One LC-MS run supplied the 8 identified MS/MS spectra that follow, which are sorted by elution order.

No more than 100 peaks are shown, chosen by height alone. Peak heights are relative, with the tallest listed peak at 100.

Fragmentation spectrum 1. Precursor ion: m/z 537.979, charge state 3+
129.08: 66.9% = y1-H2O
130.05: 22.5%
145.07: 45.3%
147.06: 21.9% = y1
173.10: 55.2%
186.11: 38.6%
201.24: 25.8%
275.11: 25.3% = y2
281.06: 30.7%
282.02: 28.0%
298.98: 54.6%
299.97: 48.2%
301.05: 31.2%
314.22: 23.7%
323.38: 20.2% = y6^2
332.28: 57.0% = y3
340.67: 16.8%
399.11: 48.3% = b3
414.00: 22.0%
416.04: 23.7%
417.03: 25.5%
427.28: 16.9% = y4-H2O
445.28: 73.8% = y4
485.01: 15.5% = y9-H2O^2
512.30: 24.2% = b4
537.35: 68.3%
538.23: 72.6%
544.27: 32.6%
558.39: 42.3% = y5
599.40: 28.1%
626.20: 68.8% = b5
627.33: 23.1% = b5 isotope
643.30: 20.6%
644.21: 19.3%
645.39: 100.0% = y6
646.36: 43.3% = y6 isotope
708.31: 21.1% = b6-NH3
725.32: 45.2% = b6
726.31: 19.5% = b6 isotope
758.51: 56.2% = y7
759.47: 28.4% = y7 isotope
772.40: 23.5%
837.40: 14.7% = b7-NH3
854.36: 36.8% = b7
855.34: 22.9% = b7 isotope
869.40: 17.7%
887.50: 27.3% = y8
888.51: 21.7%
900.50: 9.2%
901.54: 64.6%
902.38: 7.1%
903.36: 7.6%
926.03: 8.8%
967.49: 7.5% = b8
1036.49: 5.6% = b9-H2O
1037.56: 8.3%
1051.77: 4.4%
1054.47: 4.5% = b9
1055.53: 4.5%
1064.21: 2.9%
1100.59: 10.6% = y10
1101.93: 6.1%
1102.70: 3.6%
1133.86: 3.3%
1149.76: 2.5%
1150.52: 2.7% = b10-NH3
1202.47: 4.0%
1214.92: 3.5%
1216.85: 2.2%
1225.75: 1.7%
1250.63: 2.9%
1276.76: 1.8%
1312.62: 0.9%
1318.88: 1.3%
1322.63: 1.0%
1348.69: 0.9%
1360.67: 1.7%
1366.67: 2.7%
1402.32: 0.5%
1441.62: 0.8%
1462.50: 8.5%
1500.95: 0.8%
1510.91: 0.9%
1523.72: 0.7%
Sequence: FNHINVELSLLGKK
Certainty: 99%
Mods: none; Chemical formula: C74H122N20O20; Intensity explained: 50%; Order not shown by the fragments: F1-H3

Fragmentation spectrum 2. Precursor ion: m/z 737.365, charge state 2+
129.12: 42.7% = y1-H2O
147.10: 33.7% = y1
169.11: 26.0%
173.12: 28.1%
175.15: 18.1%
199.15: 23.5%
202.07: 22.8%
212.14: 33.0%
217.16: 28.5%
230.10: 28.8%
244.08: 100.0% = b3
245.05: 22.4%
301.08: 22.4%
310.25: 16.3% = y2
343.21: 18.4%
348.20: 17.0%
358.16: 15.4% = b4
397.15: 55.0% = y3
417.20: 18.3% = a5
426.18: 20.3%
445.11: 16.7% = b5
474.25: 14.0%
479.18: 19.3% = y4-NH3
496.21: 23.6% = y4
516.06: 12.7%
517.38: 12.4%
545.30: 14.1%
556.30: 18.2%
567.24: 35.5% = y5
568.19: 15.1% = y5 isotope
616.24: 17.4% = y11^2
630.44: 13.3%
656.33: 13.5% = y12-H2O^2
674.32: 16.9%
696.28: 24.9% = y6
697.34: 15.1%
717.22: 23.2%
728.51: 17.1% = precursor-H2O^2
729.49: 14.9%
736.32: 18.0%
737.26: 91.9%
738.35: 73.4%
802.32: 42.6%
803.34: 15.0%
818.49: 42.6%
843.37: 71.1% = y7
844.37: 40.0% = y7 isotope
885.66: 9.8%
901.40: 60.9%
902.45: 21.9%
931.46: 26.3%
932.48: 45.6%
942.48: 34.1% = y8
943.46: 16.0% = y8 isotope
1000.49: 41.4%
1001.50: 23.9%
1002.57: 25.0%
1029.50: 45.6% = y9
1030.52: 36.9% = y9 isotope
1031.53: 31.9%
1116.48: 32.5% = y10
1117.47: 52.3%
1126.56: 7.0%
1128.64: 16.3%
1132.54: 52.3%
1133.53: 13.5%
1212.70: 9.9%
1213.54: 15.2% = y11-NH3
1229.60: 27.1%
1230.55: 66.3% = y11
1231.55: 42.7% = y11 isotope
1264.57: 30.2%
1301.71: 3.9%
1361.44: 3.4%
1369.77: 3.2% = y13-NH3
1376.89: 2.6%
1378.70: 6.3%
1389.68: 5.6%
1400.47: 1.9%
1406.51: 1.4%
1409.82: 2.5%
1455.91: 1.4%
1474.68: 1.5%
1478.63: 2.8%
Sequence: SGVNSSVFEAVSYK
Certainty: 99%
Mods: none; Chemical formula: C65H100N16O23; Intensity explained: 40%; Order not shown by the fragments: S1-V3

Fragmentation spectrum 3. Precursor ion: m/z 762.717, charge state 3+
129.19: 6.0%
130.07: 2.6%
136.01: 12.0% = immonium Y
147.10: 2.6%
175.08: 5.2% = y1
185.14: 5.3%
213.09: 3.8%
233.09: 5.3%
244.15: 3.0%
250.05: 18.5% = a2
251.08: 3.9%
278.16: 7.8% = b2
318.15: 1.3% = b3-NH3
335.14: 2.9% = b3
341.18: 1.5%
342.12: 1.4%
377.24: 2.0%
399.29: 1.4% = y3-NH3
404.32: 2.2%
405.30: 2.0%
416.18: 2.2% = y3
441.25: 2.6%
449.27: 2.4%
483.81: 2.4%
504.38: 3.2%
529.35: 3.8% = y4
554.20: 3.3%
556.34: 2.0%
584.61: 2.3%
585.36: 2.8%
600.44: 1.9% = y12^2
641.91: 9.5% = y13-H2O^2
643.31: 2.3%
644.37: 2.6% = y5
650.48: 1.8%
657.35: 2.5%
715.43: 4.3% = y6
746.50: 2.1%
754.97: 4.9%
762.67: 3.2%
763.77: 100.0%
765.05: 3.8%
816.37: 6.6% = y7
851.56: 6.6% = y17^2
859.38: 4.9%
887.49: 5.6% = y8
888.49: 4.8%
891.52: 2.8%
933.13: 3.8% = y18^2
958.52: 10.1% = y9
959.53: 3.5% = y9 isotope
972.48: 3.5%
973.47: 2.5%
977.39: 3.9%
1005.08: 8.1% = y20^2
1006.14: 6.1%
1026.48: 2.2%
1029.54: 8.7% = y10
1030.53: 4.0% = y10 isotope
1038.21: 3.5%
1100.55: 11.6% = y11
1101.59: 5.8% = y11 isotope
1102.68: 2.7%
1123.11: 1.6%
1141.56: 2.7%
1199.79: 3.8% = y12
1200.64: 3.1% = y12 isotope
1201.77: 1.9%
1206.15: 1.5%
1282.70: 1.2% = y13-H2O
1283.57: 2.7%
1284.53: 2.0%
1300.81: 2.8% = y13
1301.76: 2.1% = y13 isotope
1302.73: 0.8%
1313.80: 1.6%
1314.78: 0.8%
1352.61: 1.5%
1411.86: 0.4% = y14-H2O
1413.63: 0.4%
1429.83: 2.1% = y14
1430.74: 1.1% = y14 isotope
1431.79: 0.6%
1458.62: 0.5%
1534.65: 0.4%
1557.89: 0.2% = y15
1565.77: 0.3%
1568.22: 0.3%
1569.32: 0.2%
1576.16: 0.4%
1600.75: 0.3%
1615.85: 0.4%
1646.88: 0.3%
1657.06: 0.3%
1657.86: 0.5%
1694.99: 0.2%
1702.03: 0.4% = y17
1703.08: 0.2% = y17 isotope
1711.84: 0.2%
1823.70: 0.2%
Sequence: NYGSYGSQETVAAAATADLLKR
Certainty: 99%
Mods: none; Chemical formula: C98H156N28O35; Intensity explained: 40%; Order not shown by the fragments: N1-Y2, G6-S7, L20-K21

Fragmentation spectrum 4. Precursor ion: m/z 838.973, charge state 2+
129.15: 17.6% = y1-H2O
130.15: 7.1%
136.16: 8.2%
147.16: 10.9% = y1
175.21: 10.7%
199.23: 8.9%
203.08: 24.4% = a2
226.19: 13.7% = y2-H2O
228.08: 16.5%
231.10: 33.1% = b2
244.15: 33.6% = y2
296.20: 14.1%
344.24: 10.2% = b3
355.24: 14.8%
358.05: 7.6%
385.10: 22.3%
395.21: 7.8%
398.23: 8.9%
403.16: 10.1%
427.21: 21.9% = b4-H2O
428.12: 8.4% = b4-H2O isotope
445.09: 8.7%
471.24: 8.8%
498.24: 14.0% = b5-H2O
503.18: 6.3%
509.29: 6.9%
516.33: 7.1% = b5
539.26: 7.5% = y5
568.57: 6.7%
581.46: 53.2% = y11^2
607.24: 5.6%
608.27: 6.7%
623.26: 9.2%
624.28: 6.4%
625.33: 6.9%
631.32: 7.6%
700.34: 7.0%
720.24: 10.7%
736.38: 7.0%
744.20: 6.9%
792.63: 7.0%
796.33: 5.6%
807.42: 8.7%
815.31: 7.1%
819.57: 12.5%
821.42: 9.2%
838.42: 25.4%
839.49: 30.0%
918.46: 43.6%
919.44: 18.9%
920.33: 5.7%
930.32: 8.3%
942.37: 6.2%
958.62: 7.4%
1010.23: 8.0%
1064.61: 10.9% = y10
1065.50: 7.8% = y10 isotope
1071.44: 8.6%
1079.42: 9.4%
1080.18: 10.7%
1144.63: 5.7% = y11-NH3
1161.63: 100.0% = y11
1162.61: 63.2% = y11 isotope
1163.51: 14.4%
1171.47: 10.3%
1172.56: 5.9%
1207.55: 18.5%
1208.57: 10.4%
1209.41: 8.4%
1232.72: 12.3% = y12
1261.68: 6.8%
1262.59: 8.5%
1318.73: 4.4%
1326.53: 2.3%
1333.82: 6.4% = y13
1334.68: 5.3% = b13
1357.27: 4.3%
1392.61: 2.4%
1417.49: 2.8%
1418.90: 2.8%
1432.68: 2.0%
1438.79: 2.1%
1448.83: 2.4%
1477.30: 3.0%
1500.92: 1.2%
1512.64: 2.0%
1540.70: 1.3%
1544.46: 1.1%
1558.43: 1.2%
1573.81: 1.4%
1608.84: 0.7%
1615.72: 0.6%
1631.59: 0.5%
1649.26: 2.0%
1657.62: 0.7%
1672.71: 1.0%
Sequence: MVITAPPVTNNPVVPK
Certainty: 99%
Mods: none; Chemical formula: C76H129N19O21S; Intensity explained: 44%; Order not shown by the fragments: M1-V2, P7-N11, P12-V13

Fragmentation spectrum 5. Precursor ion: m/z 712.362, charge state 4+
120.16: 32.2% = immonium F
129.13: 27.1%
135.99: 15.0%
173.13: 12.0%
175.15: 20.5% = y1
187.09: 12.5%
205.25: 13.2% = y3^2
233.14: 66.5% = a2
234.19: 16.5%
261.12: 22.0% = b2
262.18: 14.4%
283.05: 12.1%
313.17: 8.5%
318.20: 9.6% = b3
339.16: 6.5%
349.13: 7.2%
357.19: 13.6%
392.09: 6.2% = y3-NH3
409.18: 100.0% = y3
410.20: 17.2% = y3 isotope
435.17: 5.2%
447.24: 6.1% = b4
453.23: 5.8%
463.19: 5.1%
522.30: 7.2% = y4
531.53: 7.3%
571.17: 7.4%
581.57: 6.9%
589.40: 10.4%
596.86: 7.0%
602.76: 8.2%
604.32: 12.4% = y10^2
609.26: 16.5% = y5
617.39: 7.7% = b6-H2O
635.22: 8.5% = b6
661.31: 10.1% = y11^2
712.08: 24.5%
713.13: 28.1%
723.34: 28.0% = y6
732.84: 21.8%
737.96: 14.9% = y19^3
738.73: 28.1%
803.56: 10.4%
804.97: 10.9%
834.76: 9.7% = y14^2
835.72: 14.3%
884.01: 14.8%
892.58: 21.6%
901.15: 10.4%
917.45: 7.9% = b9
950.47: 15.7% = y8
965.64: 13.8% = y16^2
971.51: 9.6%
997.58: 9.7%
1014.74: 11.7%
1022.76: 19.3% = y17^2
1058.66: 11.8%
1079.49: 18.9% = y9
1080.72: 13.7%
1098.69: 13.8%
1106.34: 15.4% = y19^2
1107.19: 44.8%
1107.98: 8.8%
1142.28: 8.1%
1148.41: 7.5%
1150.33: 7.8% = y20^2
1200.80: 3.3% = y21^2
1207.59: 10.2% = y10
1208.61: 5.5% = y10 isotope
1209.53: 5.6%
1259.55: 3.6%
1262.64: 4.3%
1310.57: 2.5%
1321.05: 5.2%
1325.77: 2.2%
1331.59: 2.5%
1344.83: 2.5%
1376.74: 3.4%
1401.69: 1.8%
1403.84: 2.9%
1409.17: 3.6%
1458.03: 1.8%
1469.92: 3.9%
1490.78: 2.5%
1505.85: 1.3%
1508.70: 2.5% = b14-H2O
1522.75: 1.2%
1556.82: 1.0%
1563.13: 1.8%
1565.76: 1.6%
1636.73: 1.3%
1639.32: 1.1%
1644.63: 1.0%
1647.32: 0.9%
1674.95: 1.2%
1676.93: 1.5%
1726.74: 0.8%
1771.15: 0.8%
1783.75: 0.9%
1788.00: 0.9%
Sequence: LFGETSPANFNNSFLKENINSIPHR
Certainty: 99%
Mods: none; Chemical formula: C127H192N36O39; Intensity explained: 47%; Order not shown by the fragments: L1-F2, P7-A8, F10-N11, N12-F14, N18-I19, P23-H24

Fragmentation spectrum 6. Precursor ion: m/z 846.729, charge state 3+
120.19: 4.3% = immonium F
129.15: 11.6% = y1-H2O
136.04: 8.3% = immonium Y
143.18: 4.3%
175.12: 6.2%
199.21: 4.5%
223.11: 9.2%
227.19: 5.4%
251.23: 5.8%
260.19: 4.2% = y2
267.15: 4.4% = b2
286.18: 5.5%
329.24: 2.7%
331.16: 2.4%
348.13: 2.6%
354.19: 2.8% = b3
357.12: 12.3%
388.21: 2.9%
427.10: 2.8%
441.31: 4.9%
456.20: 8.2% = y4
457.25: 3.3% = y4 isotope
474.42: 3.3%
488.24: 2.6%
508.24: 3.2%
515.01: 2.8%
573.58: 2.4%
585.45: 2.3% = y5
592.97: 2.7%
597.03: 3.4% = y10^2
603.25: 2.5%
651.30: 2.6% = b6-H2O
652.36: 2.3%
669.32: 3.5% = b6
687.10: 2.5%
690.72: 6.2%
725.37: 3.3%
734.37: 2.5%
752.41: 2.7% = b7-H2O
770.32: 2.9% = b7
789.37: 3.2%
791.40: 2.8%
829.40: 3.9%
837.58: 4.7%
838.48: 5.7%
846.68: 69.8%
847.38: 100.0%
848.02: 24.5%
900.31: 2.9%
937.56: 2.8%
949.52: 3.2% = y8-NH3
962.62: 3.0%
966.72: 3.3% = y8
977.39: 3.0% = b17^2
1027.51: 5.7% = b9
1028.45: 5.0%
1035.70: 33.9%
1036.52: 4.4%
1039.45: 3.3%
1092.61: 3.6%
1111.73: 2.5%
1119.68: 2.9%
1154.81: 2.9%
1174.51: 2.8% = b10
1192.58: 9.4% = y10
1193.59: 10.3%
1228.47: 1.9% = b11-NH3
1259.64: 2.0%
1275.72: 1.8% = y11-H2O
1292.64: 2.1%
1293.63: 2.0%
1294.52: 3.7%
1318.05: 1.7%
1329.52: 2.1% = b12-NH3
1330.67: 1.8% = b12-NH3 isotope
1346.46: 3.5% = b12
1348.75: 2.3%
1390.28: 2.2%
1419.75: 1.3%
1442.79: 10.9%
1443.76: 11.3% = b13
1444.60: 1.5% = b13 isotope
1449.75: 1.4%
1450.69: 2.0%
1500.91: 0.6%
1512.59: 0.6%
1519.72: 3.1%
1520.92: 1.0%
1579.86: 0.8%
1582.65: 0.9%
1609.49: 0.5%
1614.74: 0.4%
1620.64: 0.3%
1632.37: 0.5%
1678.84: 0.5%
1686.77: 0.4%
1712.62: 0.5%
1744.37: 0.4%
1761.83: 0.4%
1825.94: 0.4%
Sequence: EHSTDVTEQFATPEYSMEPVLK
Certainty: 98%
Mods: none; Chemical formula: C111H168N26O40S; Intensity explained: 21%; Order not shown by the fragments: E1-H2, T4-V6, E8-Q9, A11-T12, Y15-M17, P19-V20, L21-K22

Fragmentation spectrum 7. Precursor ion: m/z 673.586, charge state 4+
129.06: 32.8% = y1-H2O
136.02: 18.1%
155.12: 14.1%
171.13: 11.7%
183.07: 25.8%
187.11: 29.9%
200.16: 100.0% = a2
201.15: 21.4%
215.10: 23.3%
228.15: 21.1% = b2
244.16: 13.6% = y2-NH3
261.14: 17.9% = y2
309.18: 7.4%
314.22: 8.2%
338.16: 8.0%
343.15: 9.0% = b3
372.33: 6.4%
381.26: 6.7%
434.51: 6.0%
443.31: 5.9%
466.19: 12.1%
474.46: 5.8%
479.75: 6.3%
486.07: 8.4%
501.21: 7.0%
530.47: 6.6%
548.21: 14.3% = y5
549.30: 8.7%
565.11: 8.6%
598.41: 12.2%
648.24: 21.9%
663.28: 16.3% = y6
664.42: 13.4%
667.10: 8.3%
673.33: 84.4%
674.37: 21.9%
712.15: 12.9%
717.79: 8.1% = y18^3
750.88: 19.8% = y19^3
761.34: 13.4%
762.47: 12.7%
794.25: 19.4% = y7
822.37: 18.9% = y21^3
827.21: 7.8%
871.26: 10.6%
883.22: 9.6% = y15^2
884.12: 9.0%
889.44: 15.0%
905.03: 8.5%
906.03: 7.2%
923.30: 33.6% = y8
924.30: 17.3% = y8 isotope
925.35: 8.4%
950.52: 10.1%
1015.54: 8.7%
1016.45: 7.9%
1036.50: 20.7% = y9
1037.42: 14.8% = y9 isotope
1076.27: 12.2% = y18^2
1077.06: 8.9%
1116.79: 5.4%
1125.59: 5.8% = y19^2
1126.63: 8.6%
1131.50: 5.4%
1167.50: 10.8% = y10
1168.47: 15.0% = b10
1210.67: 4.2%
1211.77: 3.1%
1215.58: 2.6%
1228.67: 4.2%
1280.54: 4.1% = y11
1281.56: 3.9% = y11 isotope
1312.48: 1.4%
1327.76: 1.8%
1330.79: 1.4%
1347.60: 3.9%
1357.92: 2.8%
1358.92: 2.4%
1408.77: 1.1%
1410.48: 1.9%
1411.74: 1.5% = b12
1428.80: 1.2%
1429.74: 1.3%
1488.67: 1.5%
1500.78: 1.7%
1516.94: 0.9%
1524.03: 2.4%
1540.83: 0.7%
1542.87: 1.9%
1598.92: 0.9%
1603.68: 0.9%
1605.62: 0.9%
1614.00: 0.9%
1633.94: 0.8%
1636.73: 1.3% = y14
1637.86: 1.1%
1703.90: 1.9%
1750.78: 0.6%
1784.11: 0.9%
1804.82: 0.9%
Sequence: NLDVVEQEKIDKLMIEMDGTENK
Certainty: 99%
Mods: none; Chemical formula: C113H191N29O42S2; Intensity explained: 41%; Order not shown by the fragments: N1-L2, E6-E8, D11-K12, G19-E21, N22-K23

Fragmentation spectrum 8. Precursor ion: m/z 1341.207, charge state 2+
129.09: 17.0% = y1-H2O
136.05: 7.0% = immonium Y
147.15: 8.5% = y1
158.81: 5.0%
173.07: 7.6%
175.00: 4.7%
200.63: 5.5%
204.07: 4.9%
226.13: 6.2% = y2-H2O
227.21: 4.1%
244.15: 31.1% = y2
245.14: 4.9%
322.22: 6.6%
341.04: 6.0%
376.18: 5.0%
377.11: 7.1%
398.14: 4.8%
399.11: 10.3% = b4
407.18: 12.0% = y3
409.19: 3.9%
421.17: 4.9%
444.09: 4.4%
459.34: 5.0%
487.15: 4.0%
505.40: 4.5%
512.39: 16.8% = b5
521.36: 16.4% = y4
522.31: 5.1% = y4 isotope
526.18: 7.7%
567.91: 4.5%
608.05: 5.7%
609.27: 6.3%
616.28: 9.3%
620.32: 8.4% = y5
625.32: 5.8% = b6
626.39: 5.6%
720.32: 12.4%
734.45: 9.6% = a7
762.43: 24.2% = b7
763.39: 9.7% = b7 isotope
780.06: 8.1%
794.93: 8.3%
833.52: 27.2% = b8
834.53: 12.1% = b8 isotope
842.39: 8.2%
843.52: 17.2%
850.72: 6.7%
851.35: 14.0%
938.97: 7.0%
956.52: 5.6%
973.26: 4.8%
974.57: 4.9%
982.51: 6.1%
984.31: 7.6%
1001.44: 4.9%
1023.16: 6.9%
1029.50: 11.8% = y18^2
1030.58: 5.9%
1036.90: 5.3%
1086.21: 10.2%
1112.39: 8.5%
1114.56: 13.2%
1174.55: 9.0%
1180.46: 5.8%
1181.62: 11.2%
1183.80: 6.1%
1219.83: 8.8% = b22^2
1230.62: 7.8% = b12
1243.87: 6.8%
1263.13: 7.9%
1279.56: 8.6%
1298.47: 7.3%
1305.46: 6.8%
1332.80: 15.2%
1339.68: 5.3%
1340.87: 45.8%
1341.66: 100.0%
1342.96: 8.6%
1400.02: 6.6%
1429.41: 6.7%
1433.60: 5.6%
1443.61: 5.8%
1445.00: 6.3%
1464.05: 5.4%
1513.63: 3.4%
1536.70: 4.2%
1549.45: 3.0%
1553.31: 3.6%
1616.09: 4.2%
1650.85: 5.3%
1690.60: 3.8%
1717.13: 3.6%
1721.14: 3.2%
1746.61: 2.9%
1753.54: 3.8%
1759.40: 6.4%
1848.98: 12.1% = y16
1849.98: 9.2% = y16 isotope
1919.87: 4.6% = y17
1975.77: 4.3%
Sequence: LVEGILHAPENGWGNLVYVVNYPK
Certainty: 99%
Mods: none; Chemical formula: C126H189N31O34; Intensity explained: 31%; Order not shown by the fragments: L1-G4, P9-G12, W13-V19

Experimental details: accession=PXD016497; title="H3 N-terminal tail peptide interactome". Source organism: Xenopus laevis. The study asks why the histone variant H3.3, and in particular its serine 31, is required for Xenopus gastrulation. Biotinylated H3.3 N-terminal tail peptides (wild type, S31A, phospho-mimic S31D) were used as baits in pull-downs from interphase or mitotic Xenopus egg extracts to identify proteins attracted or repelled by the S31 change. Recorded for this sample: material: egg extract; extract: biotinylated H3.3 N-terminal tail peptide pull-down, streptavidin beads. Peptides were generated by digestion with trypsin. Note that the data were acquired on Orbitrap Fusion with HCD fragmentation. MS2 resolution: low (0.5 m/z tolerance).